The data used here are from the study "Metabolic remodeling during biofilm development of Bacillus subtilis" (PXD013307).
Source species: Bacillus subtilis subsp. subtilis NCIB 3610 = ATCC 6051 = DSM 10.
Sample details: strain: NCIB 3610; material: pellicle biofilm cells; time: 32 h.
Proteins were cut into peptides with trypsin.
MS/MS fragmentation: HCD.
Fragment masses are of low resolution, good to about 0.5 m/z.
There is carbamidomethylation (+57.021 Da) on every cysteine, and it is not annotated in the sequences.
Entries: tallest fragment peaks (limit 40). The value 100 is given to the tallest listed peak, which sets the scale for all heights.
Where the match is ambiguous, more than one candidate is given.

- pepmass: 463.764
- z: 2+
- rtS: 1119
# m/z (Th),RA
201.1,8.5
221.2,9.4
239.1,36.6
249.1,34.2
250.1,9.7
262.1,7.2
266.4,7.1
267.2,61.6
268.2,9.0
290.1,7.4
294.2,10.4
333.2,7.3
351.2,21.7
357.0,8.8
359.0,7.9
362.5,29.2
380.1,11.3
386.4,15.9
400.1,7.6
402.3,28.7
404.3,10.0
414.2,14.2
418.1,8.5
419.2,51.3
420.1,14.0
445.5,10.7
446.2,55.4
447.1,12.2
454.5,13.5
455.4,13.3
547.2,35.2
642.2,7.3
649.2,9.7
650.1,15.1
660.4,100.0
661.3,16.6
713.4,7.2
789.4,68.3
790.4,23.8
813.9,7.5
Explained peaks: 239.1 = a2, 249.1 = b2-H2O, 267.2 = b2, 380.1 = b3, 419.2 = y3, 420.1 = y3+i, 454.5 = precursor-H2O^2, 547.2 = y4, 660.4 = y5, 661.3 = y5+i, 789.4 = y6, 790.4 = y6+i
Best match: HEIKPFR
Probability: 0.98
Alternatives: n/a
PTMs: none; Chemical formula: C43H67N13O10; Theoretical neutral mass: 925.5134 Da; Backbone bonds with an ion: 4 of 6; Protein: Uncharacterized protein (B4122_4605, A0A080UE22); Neutral mass: 925.513 Da